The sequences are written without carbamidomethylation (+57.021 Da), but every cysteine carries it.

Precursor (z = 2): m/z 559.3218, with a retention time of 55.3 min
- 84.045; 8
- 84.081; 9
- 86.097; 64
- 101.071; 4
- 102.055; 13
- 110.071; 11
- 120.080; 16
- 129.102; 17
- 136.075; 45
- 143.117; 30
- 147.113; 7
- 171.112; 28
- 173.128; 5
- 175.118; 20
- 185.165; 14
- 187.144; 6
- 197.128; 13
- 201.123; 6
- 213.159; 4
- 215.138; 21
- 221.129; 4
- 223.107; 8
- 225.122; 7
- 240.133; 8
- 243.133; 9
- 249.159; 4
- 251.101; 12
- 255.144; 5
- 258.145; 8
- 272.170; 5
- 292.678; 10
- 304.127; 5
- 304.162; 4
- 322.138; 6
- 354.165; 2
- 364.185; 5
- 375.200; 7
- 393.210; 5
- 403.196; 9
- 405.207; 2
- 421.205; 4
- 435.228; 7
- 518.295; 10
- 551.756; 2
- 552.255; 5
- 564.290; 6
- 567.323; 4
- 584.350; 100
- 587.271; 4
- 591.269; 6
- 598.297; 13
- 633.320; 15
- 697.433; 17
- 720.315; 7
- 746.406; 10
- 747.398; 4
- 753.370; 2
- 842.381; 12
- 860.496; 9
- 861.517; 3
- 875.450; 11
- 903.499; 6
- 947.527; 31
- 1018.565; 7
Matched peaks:
| m/z | ion |
|---|---|
| 175.118 | y1 |
| 584.350 | y5 |
| 292.678 | y5²⁺ |
| 697.433 | y6 |
| 860.496 | y7 |
| 947.527 | y8 |
| 1018.565 | y9 |
| 171.112 | b2 |
| 258.145 | b3 |
| 421.205 | b4 |
| 567.323 | y5-NH3 |
| 240.133 | b3-H2O |
| 403.196 | b4-H2O |
| 143.117 | a2 |
| 393.210 | a4 |
| 223.107 | int. SY-CO |
| 251.101 | int. SY |
| 304.127 | int. ASY-H2O |
| 322.138 | int. ASY |
| 364.185 | int. SYI |
| 84.045 | imm(Q-NH3) |
| 86.097 | imm(L/I) |
| 101.071 | imm(Q) |
| 136.075 | imm(Y) |
Best match: VASYIPQLAR (near certain, 99%)
Formula: C51H84N14O14; Calculated monoisotopic mass: 1116.6291 Da; Share of listed intensity explained: 59%; Bond coverage: 6 of 9; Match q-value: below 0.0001; Neutral mass: 1116.629 Da; Stretches of unproven order: P6-A9
Another precursor seems to contribute: RFPYYDIEADTER, 3+, precursor 558.93. Ions: y2 304.162, y3 405.207, b4 564.290, y5 591.269, y6 720.315, b6 842.381

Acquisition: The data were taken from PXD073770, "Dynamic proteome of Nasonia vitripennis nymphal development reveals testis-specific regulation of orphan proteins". Origin (species): Nasonia vitripennis. Proteins were subjected to digestion with trypsin. Acquisition was done on Q Exactive HF.